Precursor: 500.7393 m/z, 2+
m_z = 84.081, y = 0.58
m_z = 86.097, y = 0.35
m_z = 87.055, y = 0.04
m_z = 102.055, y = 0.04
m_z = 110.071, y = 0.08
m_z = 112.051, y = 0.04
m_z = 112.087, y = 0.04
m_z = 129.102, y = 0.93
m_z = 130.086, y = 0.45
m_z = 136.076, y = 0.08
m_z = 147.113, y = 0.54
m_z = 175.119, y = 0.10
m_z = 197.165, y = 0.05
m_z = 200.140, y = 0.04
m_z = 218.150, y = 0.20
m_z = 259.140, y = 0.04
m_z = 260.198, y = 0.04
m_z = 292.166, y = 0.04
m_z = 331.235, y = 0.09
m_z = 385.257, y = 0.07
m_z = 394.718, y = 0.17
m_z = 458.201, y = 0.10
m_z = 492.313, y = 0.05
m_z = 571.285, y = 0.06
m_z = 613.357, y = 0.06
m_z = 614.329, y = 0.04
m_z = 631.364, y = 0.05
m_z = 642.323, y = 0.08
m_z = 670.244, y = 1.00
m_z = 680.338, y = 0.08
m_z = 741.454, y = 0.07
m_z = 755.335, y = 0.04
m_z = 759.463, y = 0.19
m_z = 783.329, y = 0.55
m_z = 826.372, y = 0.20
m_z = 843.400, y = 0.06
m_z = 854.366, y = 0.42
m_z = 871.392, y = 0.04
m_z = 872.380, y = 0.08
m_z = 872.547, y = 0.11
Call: no reliable match
Observed mass: 999.464 Da

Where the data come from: Sample origin: Borreliella burgdorferi. Sample conditions: run type: fraction series; strain: B31-5A4; extract: total proteome, high pH reversed-phase fractionation; fraction: fraction 3.